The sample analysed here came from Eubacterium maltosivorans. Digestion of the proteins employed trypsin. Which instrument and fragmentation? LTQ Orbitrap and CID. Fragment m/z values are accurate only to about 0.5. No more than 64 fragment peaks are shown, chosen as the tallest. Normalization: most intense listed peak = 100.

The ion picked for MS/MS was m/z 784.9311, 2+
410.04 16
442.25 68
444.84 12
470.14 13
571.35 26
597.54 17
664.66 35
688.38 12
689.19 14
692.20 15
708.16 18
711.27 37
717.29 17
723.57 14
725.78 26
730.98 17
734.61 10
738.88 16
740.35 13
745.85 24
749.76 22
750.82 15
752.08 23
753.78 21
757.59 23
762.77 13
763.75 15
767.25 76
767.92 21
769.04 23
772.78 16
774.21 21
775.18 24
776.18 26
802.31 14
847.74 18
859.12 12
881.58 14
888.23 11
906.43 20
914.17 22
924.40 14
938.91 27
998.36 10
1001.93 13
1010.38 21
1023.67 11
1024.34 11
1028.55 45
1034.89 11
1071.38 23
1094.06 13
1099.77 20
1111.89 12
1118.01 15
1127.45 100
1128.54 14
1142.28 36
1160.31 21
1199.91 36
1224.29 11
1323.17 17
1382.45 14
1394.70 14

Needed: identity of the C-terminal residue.
Arginine, i.e. R.

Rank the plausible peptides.
GIEGIAFNPVEPVAR, fairly confident

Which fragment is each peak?
442.25 = y4 | 470.14 = b5 | 571.35 = y5 | 688.38 = b7 | 767.25 = y7 | 776.18 = precursor-H2O 2+ | 802.31 = b8 | 881.58 = y8 or b9-H2O | 998.36 = b10 | 1028.55 = y9 | 1099.77 = y10 | 1127.45 = b11 | 1128.54 = b11 13C | 1394.70 = b14

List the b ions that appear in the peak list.
b5, b7, b8, b10, b11 and b14.

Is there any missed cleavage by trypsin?
None were missed.